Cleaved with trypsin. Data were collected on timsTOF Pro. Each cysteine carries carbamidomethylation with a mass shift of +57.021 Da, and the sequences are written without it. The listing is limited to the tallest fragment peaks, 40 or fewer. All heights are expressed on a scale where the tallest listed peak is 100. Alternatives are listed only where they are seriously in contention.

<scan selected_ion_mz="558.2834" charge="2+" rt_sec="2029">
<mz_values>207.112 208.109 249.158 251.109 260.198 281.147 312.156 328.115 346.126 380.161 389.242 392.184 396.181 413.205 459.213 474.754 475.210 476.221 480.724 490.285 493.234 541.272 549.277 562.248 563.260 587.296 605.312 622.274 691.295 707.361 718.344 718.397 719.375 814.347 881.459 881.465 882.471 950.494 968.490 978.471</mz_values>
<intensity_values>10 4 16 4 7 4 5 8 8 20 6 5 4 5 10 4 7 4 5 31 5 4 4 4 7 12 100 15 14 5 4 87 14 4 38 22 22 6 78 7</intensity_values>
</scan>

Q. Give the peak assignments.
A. 260.198 (y_2) | 389.242 (y_3) | 490.285 (y_4) | 605.312 (y_5) | 718.397 (y_6) | 881.459 (y_7) | 968.490 (y_8) | 380.161 (b_3-H2O) | 207.112 (a_2) | 549.277 (prec-H2O 2+) | 328.115 (internal DTE-H2O) | 346.126 (internal DTE)

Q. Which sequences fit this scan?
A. FSYIDTELK
Confidence in the match: 99%

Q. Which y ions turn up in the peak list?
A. y2, y3, y4, y5, y6, y7 and y8.

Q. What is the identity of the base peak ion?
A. m/z 605.312 is labelled y_5, which refers to the last 5 residues (DTELK), charge 1+.

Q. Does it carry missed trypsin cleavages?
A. Missed cleavages: none.